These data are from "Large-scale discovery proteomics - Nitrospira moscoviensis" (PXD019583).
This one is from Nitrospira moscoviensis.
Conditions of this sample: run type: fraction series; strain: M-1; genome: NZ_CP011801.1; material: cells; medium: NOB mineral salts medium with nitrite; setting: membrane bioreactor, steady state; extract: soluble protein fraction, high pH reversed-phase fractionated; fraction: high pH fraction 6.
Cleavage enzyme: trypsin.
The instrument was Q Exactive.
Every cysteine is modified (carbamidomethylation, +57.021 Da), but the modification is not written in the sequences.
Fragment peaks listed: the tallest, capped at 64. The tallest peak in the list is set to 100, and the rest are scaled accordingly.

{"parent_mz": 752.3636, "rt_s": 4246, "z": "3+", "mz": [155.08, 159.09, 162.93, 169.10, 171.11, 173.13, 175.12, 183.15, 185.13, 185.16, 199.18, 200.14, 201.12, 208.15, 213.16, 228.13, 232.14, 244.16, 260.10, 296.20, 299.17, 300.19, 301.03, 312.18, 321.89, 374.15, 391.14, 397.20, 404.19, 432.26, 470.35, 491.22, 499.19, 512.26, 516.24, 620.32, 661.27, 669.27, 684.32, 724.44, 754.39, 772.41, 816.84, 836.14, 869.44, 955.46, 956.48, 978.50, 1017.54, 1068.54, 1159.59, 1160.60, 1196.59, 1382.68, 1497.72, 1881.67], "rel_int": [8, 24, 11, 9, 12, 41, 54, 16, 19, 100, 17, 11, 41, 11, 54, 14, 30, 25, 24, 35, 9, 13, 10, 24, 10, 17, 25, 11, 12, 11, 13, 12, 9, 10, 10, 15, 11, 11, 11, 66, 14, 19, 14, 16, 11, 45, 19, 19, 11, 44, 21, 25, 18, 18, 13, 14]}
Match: LVASECVNWQLSDLQAEHR
Estimated confidence: 90%
Competing matches: none
PTMs: only the fixed ones
Precursor mass error: -4.9 ppm
Cleavages seen: 8 of 18
Protein: Uncharacterized protein (NITMOv2_3625, A0A0K2GHC7)
Location: 118-136
Taxon: Nitrospira moscoviensis
Neutral mass: 2254.069 Da
Order not fixed by the main ion series: L1-V2, A3-N8, S12-Q15, A16-E17
Peak identities: imm W = 159.09, y1 = 175.12, a2 = 185.16, b2 = 213.16, y2 = 312.18, int CVN = 374.15, y4 = 512.26, y8 = 955.46, y9 = 1068.54, y10 = 1196.59, y11 = 1382.68